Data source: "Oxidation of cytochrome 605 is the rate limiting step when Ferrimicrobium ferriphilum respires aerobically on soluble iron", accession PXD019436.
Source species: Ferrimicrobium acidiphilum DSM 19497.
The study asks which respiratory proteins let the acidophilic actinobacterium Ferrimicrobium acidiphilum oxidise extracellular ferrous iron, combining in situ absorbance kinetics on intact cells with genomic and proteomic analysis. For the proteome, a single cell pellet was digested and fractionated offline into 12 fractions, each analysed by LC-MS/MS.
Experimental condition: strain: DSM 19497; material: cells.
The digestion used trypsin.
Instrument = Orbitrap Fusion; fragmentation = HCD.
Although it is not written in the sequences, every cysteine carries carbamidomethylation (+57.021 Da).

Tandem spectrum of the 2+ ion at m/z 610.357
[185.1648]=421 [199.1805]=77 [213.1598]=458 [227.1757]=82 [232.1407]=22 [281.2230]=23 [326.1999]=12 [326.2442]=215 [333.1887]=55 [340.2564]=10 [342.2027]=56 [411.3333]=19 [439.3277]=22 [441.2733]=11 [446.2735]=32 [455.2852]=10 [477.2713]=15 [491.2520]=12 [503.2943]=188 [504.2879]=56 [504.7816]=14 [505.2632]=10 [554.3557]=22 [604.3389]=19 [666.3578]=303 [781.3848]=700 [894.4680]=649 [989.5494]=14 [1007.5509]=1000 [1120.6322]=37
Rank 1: VILLDYGITGR
Estimated confidence: confident
Lower-ranked matches: none
Intensity explained: 96%
Cleavages seen: 9 of 10
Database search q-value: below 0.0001
Protein's organism: Ferrimicrobium acidiphilum
Measured neutral mass: 1218.699 Da
Residues the ladder does not order: G10-R11
Annotated peaks: 232.1407 (y_2), 333.1887 (y_3), 446.2735 (y_4), 503.2943 (y_5), 666.3578 (y_6), 781.3848 (y_7), 894.4680 (y_8), 1007.5509 (y_9), 1120.6322 (y_10), 213.1598 (b_2), 326.2442 (b_3), 439.3277 (b_4), 554.3557 (b_5), 989.5494 (y_9-H2O), 185.1648 (a_2), 411.3333 (a_4), 199.1805 (int. IL-CO), 227.1757 (int. IL), 342.2027 (int. LLD), 455.2852 (int. ILLD), 505.2632 (int. LLDY)